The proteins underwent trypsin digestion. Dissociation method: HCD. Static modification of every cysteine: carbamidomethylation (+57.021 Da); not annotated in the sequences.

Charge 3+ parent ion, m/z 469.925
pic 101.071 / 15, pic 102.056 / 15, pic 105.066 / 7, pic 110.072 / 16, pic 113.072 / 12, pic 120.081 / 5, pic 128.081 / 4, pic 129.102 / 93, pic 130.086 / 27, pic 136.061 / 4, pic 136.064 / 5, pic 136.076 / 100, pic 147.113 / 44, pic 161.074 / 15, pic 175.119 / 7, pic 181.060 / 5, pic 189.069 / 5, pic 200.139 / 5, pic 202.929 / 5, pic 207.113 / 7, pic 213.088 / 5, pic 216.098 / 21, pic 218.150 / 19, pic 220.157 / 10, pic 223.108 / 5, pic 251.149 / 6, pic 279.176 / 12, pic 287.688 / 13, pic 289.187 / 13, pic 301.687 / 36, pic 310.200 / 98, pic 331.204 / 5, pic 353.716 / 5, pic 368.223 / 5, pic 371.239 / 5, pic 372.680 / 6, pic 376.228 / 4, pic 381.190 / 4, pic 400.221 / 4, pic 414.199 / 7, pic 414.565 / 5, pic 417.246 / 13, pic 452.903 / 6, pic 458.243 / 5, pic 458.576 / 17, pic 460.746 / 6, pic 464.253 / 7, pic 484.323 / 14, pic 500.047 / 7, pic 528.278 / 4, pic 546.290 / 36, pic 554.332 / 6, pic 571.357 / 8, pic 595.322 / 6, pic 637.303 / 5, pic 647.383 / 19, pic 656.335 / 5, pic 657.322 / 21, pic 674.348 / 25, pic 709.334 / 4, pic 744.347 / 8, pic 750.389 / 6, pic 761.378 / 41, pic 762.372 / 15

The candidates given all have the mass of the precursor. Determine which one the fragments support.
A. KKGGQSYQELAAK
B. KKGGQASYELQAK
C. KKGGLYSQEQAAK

KKGGLYSQEQAAK, choice C. Series b and y, matched ions: 5 for A, 4 for B and 12 for C.

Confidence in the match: near certain, 99%
Interpreted peaks:
ion	m/z
immonium Q	101.071
immonium E	102.056
b2^2	129.102
y1-17	130.086
immonium Y	136.076
y1	147.113
y2-18	200.139
int SQ	216.098
y2	218.150
y3	289.187
b4	371.239
y7-17^2	372.680
y7^2	381.190
y4-17	400.221
y4	417.246
prec-17^3	464.253
b5	484.323
y5-18	528.278
y5	546.290
b6	647.383
y6-18	656.335
y6-17	657.322
y6	674.348
y7-17	744.347
y7	761.378